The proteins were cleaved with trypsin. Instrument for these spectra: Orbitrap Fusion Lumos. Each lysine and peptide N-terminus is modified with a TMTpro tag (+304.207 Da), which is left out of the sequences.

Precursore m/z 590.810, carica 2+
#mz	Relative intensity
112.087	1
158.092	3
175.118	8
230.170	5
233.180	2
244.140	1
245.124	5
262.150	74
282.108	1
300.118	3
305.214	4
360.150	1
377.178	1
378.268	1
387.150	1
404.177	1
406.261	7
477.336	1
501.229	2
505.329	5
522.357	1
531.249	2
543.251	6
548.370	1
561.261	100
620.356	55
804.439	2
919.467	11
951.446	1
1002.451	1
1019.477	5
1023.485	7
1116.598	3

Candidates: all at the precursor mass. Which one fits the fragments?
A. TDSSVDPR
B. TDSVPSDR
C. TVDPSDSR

Choose C, TVDPSDSR. Matching the b and y ions to the spectrum gives 2 for A, 4 for B and 9 for C.

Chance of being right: 99%
Peak labels:
112.087: Imm-R-NH3
158.092: y1-NH3
175.118: y1
244.140: y2-H2O
245.124: y2-NH3
262.150: y2
282.108: int(DPS-H2O)
300.118: int(DPS)
305.214: intact tag
360.150: y3-NH3
377.178: y3
378.268: a1
387.150: int(PSDS)
406.261: b1
477.336: a2
505.329: b2
543.251: y5-H2O
561.261: y5
620.356: b3
804.439: b5
919.467: b6